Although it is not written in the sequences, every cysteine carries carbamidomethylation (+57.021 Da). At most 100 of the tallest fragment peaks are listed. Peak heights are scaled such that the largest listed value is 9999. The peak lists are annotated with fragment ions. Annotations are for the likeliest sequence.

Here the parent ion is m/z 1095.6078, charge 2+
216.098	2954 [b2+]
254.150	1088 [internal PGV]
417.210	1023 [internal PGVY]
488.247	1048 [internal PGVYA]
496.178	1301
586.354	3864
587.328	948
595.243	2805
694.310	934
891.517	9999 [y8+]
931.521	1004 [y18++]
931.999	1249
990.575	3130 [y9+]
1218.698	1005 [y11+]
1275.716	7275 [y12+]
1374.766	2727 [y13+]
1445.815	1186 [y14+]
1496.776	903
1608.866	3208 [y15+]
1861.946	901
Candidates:
* TNLPGVYAVGDIVPGLQLAHR - good, 90%
PTMs: none
Chemical formula: C99H160N28O28
Theoretical neutral mass: 2189.1957 Da
Mass error: +2.4 ppm
Explained intensity: 73%
Cleavages seen: 9 of 20
Protein match: Dihydrolipoyl dehydrogenase (RAM_11050, A0A9R0NU49)
Neutral mass: 2189.201 Da

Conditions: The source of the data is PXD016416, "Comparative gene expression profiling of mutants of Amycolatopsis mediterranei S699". Organism(s): Amycolatopsis mediterranei S699. Sample details: material: cells. The digesting enzyme was trypsin. Measured on Q Exactive.